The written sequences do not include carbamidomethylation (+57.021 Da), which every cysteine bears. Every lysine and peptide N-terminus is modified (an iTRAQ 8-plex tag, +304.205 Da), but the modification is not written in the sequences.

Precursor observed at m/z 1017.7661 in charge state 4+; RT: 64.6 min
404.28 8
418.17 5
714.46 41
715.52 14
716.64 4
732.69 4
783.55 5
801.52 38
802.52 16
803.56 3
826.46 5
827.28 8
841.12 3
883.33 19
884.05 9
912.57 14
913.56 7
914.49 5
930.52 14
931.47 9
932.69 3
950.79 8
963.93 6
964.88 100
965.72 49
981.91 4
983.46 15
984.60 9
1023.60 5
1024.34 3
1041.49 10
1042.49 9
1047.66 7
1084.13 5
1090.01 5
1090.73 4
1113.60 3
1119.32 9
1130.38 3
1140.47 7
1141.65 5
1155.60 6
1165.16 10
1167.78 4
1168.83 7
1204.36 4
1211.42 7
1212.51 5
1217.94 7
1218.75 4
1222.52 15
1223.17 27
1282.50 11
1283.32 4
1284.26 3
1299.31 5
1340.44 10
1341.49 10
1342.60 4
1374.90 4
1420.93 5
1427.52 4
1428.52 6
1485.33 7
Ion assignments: y3 (404.28), y6 (714.46), y7 (801.52), y8 (930.52), b6 (912.57), b13^2+ (883.33), b14^2+ (964.88), b19^2+ (1282.50), y7-H2O (783.55), y9-H2O (983.46), y6 iso1 (715.52), y7 iso1 (802.52), y8 iso1 (931.47), y9-H2O iso1 (984.60)
Peptide: LLPGQVLHM(ox)VNELYPYM(ox)VEFEEVAESPNVTQR (0.90)
Chemical formula: C175[13C]7H283N44[15N]O56S2; Calculated mass: 4067.0327 Da; Precursor mass error: +0.6 ppm; Share of listed intensity explained: 47%; Cleavages seen: 8 of 31; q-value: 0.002

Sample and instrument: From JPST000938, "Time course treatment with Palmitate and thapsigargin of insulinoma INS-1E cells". Origin (species): Rattus rattus. Conditions of this sample: material: INS-1E insulinoma cells; strain: INS-1E. Digestion protease: trypsin. Fragmentation: CID; instrument: LTQ Orbitrap Velos. Fragment tolerance: 0.5 m/z.